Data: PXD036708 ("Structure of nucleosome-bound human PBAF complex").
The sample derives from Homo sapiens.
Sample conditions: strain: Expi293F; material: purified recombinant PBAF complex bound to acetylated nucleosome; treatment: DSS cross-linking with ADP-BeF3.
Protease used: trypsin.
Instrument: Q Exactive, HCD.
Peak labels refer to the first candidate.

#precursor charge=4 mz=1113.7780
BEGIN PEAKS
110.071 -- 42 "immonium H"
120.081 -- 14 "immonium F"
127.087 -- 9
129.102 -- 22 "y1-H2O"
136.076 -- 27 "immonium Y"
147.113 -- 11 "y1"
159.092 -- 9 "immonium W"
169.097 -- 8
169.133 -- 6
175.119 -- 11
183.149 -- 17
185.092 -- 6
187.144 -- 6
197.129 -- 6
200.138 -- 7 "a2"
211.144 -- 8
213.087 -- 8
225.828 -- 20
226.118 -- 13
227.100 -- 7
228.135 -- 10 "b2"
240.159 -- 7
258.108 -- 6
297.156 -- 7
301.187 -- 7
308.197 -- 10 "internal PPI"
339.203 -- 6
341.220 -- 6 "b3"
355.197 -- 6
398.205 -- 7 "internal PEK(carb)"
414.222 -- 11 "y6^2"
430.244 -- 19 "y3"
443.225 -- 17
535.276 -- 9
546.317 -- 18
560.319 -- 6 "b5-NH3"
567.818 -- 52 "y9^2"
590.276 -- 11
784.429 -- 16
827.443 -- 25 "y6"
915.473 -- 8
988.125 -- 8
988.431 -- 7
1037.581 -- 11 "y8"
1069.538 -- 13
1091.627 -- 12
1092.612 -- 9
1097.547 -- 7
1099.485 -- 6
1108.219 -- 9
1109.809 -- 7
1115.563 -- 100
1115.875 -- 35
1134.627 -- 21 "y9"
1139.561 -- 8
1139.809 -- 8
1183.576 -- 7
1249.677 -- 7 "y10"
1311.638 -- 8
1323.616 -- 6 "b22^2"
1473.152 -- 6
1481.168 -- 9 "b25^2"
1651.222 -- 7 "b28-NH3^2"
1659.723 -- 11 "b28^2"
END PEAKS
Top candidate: QVLVHWGFYPDSYDTWVHSNDVDAEIEDPPIPEK(carb)PWK
Conf.: 0.35
Other candidates: another sequence or form, probability 0.65